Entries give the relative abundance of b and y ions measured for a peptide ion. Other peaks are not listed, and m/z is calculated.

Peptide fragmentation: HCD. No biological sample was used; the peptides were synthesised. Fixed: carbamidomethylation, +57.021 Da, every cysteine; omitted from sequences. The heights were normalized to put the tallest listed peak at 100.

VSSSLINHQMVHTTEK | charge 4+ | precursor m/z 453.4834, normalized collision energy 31
	(147.113 45) y1
	(187.108 36) b2
	(276.155 6) y2
	(308.158 20) y5++
	(377.203 27) y3
	(446.559 7) y11+++
	(478.251 51) y4
	(484.254 27) y12+++
	(487.242 4) y8++
	(542.275 9) y14+++
	(555.772 42) y9++
	(571.286 17) y15+++
	(612.793 70) y10++
	(615.310 49) y5
	(669.335 95) y11++
	(714.378 16) y6
	(717.862 7) b13++
	(725.877 100) y12++
	(769.393 85) y13++
	(812.909 27) y14++
	(845.419 34) y7
	(973.477 26) y8
	(1110.536 8) y9

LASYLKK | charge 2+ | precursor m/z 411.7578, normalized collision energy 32
	(147.113 93) y1
	(185.128 49) b2
	(272.160 3) b3
	(275.208 58) y2
	(319.697 8) y5++
	(355.216 7) y6++
	(388.292 32) y3
	(435.224 15) b4
	(551.355 17) y4
	(638.387 100) y5
	(709.424 94) y6

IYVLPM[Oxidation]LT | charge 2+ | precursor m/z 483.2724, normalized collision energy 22
	(120.066 40) y1
	(233.150 36) y2
	(277.155 64) b2
	(376.223 65) b3
	(477.238 100) y4
	(489.307 26) b4
	(586.360 8) b5
	(590.322 12) y5
	(689.390 11) y6
	(733.395 65) b6
	(846.479 22) b7
	(852.454 6) y7

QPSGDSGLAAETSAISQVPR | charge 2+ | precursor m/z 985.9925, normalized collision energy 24
	(175.119 13) y1
	(272.172 73) y2
	(371.240 27) y3
	(499.299 13) y4
	(586.331 67) y5
	(699.415 7) y6
	(742.337 13) b8
	(770.452 13) y7
	(813.374 7) b9
	(857.484 27) y8
	(873.437 7) y18++
	(921.963 13) y19++
	(958.532 47) y9
	(1013.453 7) b11
	(1087.574 53) y10
	(1158.611 67) y11
	(1229.648 100) y12
	(1342.733 7) y13
	(1399.754 27) y14
	(1486.786 13) y15
	(1745.866 7) y18

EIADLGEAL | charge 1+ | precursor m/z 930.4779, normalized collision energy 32
	(132.102 5) y1
	(203.139 15) y2
	(243.134 45) b2
	(314.171 15) b3
	(332.182 3) y3
	(389.203 4) y4
	(429.198 100) b4
	(502.287 7) y5
	(542.282 15) b5
	(599.304 15) b6
	(728.346 16) b7
	(799.383 7) b8

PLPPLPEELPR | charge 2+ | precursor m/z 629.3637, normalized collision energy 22
	(211.144 4) b2
	(524.295 100) y9++
	(950.531 2) y8
	(1047.583 4) y9

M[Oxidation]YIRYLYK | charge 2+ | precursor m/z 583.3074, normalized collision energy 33
	(147.113 100) y1
	(310.176 71) y2
	(372.181 14) b5++
	(580.291 18) b4
	(742.425 28) y5
	(743.354 42) b5
	(855.509 56) y6
	(856.439 95) b6
	(1018.572 20) y7
	(1019.502 61) b7

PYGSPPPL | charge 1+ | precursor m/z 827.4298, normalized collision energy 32
	(229.155 17) y2
	(261.123 3) b2
	(318.145 3) b3
	(326.207 46) y3
	(405.177 6) b4
	(423.260 100) y4
	(502.230 14) b5
	(510.292 1) y5
	(599.282 3) b6